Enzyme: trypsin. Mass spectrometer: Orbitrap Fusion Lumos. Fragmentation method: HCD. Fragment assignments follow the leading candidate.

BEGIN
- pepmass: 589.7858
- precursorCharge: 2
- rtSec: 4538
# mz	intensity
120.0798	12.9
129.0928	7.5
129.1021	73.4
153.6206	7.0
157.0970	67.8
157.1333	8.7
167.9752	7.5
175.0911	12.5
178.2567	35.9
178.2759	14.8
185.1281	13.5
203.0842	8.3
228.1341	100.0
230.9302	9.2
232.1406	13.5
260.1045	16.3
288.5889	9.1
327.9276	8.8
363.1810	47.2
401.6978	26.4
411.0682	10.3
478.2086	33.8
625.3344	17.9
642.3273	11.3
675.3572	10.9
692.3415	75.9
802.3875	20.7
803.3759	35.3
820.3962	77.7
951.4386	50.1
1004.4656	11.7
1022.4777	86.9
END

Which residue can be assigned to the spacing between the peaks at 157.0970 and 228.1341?
The step is 71.0371; alanine (A) has residue mass 71.0371 and matches it.

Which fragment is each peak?
129.1021,a1
157.0970,b1
175.0911,AM-28 internal
203.0842,AM internal
228.1341,b2
232.1406,y2
260.1045,MQ internal
363.1810,y3
401.6978,y7-18(2+)
478.2086,y4
692.3415,y6
802.3875,y7-18
803.3759,y7-17
820.3962,y7
951.4386,y8
1022.4777,y9

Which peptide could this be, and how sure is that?
(carb)-IAMQTLDMGR, probability 85%

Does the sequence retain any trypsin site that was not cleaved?
It has none.

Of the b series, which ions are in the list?
b1 and b2.